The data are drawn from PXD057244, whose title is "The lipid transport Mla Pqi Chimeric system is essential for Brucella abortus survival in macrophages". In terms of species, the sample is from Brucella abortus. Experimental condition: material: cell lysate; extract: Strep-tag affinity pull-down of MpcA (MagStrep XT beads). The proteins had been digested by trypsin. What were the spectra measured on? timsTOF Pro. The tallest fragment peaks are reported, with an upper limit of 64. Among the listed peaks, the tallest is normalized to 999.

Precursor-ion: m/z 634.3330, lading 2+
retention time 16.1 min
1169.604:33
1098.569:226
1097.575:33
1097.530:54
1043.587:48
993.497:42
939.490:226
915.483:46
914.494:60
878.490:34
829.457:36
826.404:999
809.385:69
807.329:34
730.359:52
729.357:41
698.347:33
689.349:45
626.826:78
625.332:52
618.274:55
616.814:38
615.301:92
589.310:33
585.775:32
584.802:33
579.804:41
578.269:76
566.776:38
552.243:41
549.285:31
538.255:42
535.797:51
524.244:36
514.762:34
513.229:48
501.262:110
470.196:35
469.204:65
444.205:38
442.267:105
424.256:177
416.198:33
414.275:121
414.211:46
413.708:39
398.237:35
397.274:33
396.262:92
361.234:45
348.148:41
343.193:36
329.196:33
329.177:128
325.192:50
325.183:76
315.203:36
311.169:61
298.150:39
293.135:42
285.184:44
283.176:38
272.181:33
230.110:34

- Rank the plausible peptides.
  VAGTLPNNPEQK
Match confidence: 0.99
Runners-up: none in contention

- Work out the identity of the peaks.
  311.17 (b4-H2O+); 329.18 (b4+); 413.71 (y7++); 414.28 (a5+); 424.26 (b5-H2O+); 442.27 (b5+); 469.20 (int. NPEQ); 501.26 (y4+); 549.29 (y10++); 552.24 (int. PNNPE); 584.80 (y11++); 615.30 (y5+); 625.33 (p-H2O++); 729.36 (y6+); 809.39 (y7-NH3+); 826.40 (y7+); 939.49 (y8+); 993.50 (b10+); 1097.58 (y10+)

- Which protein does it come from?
  SPOR domain-containing protein (BruAb1_0890, Q57DM9), residues 742 to 753.

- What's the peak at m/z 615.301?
  The peak at m/z 615.301 belongs to y5+, i.e. the last 5 residues (NPEQK), charge 1+.